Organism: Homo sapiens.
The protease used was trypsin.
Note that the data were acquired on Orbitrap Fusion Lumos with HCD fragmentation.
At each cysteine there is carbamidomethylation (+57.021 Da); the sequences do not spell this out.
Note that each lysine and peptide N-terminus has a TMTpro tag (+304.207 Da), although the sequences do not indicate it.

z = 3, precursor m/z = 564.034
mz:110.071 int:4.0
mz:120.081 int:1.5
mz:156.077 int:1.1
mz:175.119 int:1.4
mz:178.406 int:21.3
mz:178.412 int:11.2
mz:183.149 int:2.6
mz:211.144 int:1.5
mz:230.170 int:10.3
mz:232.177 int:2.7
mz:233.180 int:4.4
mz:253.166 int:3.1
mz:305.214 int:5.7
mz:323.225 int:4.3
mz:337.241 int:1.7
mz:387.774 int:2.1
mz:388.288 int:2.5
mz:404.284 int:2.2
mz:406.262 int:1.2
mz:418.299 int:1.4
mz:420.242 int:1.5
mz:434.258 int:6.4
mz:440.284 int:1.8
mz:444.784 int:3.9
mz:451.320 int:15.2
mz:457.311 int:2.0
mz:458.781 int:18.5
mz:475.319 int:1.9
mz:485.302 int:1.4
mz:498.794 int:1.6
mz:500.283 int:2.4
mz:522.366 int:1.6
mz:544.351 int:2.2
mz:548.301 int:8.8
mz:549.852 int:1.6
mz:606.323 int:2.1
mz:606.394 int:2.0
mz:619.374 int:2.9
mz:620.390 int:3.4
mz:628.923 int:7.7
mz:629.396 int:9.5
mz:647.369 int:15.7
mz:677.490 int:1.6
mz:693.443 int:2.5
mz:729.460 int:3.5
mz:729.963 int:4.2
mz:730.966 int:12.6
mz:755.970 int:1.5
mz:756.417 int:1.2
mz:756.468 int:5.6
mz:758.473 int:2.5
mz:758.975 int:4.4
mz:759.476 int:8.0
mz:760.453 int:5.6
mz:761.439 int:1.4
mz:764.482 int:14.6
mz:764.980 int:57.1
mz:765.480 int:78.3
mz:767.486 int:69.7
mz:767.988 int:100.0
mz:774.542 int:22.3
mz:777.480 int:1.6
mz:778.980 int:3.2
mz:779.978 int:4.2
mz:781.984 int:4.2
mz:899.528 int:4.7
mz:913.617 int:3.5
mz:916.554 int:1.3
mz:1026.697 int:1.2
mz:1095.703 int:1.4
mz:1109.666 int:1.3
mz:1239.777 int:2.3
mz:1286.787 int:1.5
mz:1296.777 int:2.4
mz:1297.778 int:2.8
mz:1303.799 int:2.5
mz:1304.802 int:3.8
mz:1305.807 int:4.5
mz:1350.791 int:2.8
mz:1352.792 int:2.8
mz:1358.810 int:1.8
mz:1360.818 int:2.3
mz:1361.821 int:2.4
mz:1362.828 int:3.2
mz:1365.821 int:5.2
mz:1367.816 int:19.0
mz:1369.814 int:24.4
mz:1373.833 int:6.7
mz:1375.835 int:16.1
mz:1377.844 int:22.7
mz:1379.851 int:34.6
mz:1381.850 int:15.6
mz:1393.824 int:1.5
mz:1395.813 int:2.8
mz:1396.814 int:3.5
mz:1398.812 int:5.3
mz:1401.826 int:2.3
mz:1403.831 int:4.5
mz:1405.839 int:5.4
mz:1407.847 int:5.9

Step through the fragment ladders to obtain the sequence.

Precursor record: m/z 564.034 | charge 3+ | neutral mass 1689.080 Da.

For the y series, read from the C-terminus and start from water plus a proton (19.018):
y1 451.320: +432.302 = K(+304.21)
y3 677.490: +226.170 = a gap consistent with L/I + L/I
y4 774.542: +97.052 = P
How far from the last y ion to MH+? 915.55 = an unread stretch

b series from the N-terminal end, starting value H+ (1.007):
b1 434.258: +433.251 = E with the terminal +304.21
b2 548.301: +114.043 = N
b3 647.369: +99.068 = V
b4 760.453: +113.084 = L/I
b5 916.554: +156.101 = R
b 1239.777: +323.223 = an unread stretch
Subtracting water and the last b ion from MH+: 432.30 = K(+304.21)

What the steps support is ENVLRP[226.170 Da]K; they leave the rest open. Any L could be I.

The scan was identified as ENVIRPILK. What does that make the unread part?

226.170 = IL (calculated 226.168)
Peptide mass: 1689.080 Da (calculated).

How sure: firm
Peaks accounted for:
y4: 774.54
b5^2: 458.78
b3: 647.37
y1: 451.32
b2: 548.30
y8^2: 628.92
b1: 434.26
cleaved tag: 305.21
b4: 760.45
b5-17: 899.53
y5-17: 913.62
b8^2: 620.39
a3: 619.37
b8: 1239.78
y4^2: 387.77
y5-17^2: 457.31
b6-17^2: 498.79
y3: 677.49
y6^2: 522.37
b5: 916.55
b7-17: 1109.67
y6-17: 1026.70
a1: 406.26